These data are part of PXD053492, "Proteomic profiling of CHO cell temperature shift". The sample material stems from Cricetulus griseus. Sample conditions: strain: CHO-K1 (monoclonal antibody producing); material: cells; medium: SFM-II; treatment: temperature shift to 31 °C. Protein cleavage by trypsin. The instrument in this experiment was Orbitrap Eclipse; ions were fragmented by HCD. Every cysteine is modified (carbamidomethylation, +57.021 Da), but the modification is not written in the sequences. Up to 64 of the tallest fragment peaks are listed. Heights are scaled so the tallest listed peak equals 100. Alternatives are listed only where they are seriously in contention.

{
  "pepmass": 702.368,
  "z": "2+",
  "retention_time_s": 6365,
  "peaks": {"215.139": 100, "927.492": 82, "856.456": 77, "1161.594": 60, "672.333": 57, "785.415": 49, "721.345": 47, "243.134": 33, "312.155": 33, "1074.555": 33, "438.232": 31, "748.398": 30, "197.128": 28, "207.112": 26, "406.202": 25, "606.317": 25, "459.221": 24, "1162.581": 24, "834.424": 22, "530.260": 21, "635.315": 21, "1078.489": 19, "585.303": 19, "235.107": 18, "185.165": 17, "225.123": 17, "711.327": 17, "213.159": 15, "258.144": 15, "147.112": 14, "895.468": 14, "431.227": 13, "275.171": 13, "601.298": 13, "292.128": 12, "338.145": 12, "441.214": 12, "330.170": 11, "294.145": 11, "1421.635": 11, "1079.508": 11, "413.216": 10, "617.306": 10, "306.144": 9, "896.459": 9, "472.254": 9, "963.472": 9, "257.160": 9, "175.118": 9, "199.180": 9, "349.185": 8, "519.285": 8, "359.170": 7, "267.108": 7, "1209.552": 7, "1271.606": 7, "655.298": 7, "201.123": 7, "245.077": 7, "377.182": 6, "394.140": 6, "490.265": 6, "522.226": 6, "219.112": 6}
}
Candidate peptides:
1. ELSFAALSFYQK 90%
Formula: C67H98N14O19
Calculated mass: 1402.7133 Da
Explained intensity: 60%
Bond coverage: 10 of 11
Order not fixed by the main ion series: E1-L2
Annotation: y1 147.112; internal LS 201.123; internal SF-CO 207.112; a2 215.139; internal FA 219.112; b2-H2O 225.123; internal SF 235.107; b2 243.134; y2-H2O 257.160; y2-NH3 258.144; y2 275.171; internal YQ 292.128; internal SFA 306.144; b3-H2O 312.155; internal SFAA 377.182; y3 438.232; b4-H2O 459.221; b5-H2O 530.260; y4 585.303; b6-H2O 601.298; y5 672.333; y6 785.415; y7 856.456; y8 927.492; y9 1074.555; y10 1161.594
Probable co-eluting peptide: EHAPSIIFMDEIDSIGSSR, charge 3, m/z 702.00; its peaks: y1 175.118; b2 267.108; b3 338.145; y3 349.185; y4 406.202; y5 519.285; b5 522.226; y6 606.317; b6 635.315; y7 721.345; b7 748.398; b8 895.468; y9 963.472